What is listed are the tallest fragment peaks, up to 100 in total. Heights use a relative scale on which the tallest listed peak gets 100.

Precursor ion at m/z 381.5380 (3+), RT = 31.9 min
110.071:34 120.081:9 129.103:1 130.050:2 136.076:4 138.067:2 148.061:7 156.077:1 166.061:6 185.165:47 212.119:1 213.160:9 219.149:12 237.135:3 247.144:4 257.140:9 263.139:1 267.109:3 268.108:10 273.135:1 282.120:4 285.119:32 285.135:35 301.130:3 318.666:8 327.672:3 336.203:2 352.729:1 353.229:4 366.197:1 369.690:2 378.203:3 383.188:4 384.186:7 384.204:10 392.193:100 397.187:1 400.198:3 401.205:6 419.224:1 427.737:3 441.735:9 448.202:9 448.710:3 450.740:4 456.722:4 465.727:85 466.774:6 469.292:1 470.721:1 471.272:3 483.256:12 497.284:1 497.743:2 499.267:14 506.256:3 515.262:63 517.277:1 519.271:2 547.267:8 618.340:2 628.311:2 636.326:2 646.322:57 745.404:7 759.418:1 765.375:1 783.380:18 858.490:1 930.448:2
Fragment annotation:
148.06: y1
285.12: y2
384.19: y3
483.26: y4
646.32: y5
783.38: y6
392.19: y6²⁺
930.45: y7
465.73: y7²⁺
515.26: y8²⁺
213.16: b2
497.28: b4
759.42: b6
858.49: b7
130.05: y1-H2O
267.11: y2-H2O
628.31: y5-H2O
765.38: y6-H2O
383.19: y6-H2O²⁺
456.72: y7-H2O²⁺
506.26: y8-H2O²⁺
185.17: a2
469.29: a4
219.15: int(VF-CO)
237.14: int(VH)
247.14: int(VF)
257.14: int(FH-CO)
263.14: int(YV)
273.14: int(HY-CO)
285.14: int(FH)
301.13: int(HY)
336.20: int(VVH)
384.20: int(VFH)
400.20: int(HYV)
499.27: int(HYVV)
547.27: int(VFHY)
110.07: immonium H
120.08: immonium F
136.08: immonium Y
What it could be:
1) LVFHYVVHE, firm
Mass error: +0.1 ppm
Share of listed intensity explained: 85%
Order not fixed by the main ion series: none

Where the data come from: Sample conditions: run type: standard. Fragmentation: HCD. No biological sample was used; the peptides were synthesised.